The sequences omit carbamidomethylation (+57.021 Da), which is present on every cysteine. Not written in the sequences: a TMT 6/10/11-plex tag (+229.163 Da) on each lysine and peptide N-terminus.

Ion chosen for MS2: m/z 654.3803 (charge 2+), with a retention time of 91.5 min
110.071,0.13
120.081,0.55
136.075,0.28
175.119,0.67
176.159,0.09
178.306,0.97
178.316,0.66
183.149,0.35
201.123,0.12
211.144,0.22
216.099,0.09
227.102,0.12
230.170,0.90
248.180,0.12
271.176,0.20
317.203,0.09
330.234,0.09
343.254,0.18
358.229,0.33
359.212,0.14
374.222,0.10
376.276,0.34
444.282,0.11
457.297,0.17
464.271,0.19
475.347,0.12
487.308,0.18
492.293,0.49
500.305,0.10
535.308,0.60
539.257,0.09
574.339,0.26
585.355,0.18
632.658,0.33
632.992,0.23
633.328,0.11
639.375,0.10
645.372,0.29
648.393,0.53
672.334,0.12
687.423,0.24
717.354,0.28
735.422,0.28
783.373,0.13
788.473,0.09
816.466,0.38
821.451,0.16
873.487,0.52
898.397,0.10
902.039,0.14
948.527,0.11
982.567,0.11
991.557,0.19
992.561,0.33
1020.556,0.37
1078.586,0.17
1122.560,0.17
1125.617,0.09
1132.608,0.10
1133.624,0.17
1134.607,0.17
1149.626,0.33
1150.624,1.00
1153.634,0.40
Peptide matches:
1. SGLSLEGFLR [99%]
PTMs: only the fixed ones
Monoisotopic mass: 1306.7448 Da
Error: +1.0 ppm
Neutral mass: 1306.746 Da
Stretches of unproven order: none
Peak assignments:
110.071,0.13 [unassigned]
120.081,0.55 [F immonium]
136.075,0.28 [unassigned]
175.119,0.67 [y1]
176.159,0.09 [unassigned]
178.306,0.97 [unassigned]
178.316,0.66 [unassigned]
183.149,0.35 [unassigned]
201.123,0.12 [unassigned]
211.144,0.22 [unassigned]
216.099,0.09 [unassigned]
227.102,0.12 [unassigned]
230.170,0.90 [intact tag]
248.180,0.12 [unassigned]
271.176,0.20 [y2-NH3]
317.203,0.09 [b1]
330.234,0.09 [unassigned]
343.254,0.18 [unassigned]
358.229,0.33 [unassigned]
359.212,0.14 [unassigned]
374.222,0.10 [b2]
376.276,0.34 [unassigned]
444.282,0.11 [unassigned]
457.297,0.17 [unassigned]
464.271,0.19 [unassigned]
475.347,0.12 [unassigned]
487.308,0.18 [b3]
492.293,0.49 [y4]
500.305,0.10 [unassigned]
535.308,0.60 [unassigned]
539.257,0.09 [unassigned]
574.339,0.26 [b4]
585.355,0.18 [unassigned]
632.658,0.33 [unassigned]
632.992,0.23 [unassigned]
633.328,0.11 [unassigned]
639.375,0.10 [unassigned]
645.372,0.29 [parent-H2O++]
648.393,0.53 [unassigned]
672.334,0.12 [unassigned]
687.423,0.24 [b5]
717.354,0.28 [unassigned]
735.422,0.28 [unassigned]
783.373,0.13 [unassigned]
788.473,0.09 [a6]
816.466,0.38 [b6]
821.451,0.16 [y7]
873.487,0.52 [b7]
898.397,0.10 [unassigned]
902.039,0.14 [unassigned]
948.527,0.11 [unassigned]
982.567,0.11 [unassigned]
991.557,0.19 [y9]
992.561,0.33 [a8]
1020.556,0.37 [b8]
1078.586,0.17 [unassigned]
1122.560,0.17 [unassigned]
1125.617,0.09 [unassigned]
1132.608,0.10 [unassigned]
1133.624,0.17 [unassigned]
1134.607,0.17 [unassigned]
1149.626,0.33 [unassigned]
1150.624,1.00 [unassigned]
1153.634,0.40 [unassigned]

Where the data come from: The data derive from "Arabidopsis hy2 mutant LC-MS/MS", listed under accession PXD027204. Sample organism: Arabidopsis thaliana. Conditions of this sample: strain: Col-4; material: seedlings; genotype: wild type; medium: half-strength Murashige and Skoog, 1% sucrose, agar; fraction: 5. Protease used: trypsin. Precursors were fragmented using HCD; instrument: Orbitrap Fusion Lumos.